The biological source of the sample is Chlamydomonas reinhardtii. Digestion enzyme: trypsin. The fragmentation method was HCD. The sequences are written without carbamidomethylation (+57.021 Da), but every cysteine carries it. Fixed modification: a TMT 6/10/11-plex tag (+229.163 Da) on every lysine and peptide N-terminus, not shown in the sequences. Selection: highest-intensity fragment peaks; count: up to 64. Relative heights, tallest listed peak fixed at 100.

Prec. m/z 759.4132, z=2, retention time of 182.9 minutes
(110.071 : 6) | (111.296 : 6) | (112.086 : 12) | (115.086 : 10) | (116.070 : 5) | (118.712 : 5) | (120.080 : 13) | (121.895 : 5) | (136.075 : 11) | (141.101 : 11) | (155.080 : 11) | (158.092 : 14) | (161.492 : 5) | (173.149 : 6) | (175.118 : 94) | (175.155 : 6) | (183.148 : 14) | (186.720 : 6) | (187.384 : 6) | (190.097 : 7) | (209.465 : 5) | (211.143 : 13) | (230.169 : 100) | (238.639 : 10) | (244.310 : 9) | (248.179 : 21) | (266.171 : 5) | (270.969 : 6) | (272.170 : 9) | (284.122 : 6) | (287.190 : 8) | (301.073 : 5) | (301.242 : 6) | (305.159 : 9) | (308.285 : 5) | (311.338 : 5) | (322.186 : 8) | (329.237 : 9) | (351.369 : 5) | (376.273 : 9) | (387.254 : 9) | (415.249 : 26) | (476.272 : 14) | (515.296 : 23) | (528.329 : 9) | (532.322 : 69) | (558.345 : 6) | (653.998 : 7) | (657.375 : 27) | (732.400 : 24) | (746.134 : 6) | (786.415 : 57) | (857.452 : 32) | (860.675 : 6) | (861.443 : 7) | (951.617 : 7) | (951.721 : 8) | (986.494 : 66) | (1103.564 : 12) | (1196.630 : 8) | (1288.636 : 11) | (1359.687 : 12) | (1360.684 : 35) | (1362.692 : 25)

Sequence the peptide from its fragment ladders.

The neutral mass of the precursor (m/z 759.4132, 2+) is 1516.812 Da.

y fragments, read from the C-terminus, starting with one water and one proton (19.018):
y1 175.118: +156.100 = R
y2 322.186: +147.068 = F
y4 532.322: +210.136 = a gap, perhaps L/I + P
y6 732.400: +200.078 = a gap, perhaps A + E
y7 861.443: +129.043 = E
y9 1103.564: +242.121 = a gap, perhaps E + L/I, or N + Q
The last y ion falls 414.26 short of MH+, which corresponds to a gap, perhaps A + N, or G + Q, after taking off the terminal +229.16

Take a proton (1.007) as the start and read the b series from the N-terminus:
b1 287.190: +286.183 = G with the terminal +229.16
b2 415.249: +128.059 = Q
b3 528.329: +113.080 = L/I
b4 657.375: +129.046 = E
b5 786.415: +129.040 = E
b6 857.452: +71.037 = A
b7 986.494: +129.042 = E
b9 1196.630: +210.136 = a gap, perhaps L/I + P
Step from the last b ion to MH+ less water: 303.18 = a gap, perhaps F + R

Combined: GQLEEAE<210.136>FR. These steps give only the mass of each gap. Leu and Ile weigh the same, so both are written L.

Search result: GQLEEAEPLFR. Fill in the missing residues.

- PL: calculated 210.137, observed 210.136
Peptide mass: 1516.809 Da (calculated).

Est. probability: 99%
Fragment matches: 112.086 imm R-NH3; 120.080 imm F; 158.092 y1-NH3; 175.118 y1; 183.148 PL-CO internal; 211.143 PL internal; 230.169 tag ion; 287.190 b1; 305.159 y2-NH3; 322.186 y2; 387.254 a2; 415.249 b2; 515.296 y4-NH3; 528.329 b3; 532.322 y4; 657.375 b4; 732.400 y6; 786.415 b5; 857.452 b6; 861.443 y7; 986.494 b7; 1103.564 y9; 1196.630 b9